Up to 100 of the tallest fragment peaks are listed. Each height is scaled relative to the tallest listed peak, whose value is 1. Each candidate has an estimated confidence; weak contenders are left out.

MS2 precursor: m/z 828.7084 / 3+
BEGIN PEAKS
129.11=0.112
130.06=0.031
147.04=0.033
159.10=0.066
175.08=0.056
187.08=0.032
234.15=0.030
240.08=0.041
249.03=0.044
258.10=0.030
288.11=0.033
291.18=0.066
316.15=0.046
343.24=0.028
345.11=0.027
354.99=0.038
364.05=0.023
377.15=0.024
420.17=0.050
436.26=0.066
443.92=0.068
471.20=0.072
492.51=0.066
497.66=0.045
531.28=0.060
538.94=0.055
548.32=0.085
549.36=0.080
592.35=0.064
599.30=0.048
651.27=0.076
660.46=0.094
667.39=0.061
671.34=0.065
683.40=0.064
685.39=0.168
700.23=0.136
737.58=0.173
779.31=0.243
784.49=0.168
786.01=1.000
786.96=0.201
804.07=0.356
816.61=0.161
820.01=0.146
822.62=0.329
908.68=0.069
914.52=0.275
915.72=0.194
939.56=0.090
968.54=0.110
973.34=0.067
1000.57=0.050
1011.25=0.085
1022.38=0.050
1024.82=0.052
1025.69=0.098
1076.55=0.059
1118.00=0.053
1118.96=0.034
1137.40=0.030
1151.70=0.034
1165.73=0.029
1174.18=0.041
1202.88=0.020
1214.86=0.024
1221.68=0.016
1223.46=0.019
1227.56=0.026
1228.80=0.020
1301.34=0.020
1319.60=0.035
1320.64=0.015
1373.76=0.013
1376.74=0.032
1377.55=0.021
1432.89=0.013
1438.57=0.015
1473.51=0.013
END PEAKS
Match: WEQKENVPPGPEAC[Trioxidation]SVHQEGSK - 90%
Modified residues: trioxidation on C14
Molecular formula: C104H158N30O39S
Monoisotopic mass: 2483.1023 Da
Precursor error: +0.4 ppm
Intensity explained: 47%
Bond coverage: 14 of 21
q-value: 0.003
Species: Mus musculus
Annotated peaks:
m/z 786.01: y15++
m/z 822.62: prec-H2O+++
m/z 914.52: b7
m/z 737.58: y14++
m/z 685.39: y6
m/z 784.49: y7
m/z 129.11: y1-H2O
m/z 660.46: y12++
m/z 548.32: y5
m/z 436.26: y8++
m/z 291.18: y3
m/z 683.40: b5-H2O
m/z 667.39: y6-H2O
m/z 531.28: y5-NH3
m/z 1022.38: y9
m/z 420.17: y4
m/z 316.15: b2
m/z 1319.60: y12
m/z 288.11: a2
m/z 147.04: y1
m/z 1376.74: y13
m/z 234.15: y2
m/z 1165.73: b10
m/z 343.24: y6++
m/z 1377.55: y13 isotope
m/z 1320.64: y12 isotope

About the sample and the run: Sample source (organism): Mus musculus. The sample: strain: TX1072 female embryonic stem cell line or derived clone; material: embryonic stem cell nuclear extract; extract: anti-FLAG immunoprecipitation, on-bead digest. The digestion used trypsin. Acquisition: HCD on Orbitrap Fusion. Fragments were measured at unit resolution, so match them within 0.5 m/z.